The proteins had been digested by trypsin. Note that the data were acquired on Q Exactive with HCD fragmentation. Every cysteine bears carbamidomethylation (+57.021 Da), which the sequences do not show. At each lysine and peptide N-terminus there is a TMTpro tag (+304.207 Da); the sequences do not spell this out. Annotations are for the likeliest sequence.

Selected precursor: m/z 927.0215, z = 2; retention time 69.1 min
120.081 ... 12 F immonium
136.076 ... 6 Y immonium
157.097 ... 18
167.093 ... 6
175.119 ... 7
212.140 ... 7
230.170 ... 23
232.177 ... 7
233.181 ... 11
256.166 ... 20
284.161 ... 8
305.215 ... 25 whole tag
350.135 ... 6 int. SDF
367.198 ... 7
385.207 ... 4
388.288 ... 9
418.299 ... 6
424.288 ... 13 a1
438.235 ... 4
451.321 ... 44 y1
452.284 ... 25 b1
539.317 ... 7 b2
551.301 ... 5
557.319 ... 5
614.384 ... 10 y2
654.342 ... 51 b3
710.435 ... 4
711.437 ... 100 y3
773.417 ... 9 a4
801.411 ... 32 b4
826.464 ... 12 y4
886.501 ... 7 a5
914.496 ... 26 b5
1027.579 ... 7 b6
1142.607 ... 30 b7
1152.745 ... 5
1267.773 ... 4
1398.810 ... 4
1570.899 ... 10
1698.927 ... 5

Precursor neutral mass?
Neutral mass = 2 × (m/z − 1.00728) = 1852.028 Da.

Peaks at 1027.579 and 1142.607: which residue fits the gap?
A residue mass of 115.027, that of aspartate (D), matches the observed gap of 115.028.

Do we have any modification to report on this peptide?
No, nothing to report.

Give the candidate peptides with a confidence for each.
  FSDFLLDPYK - firm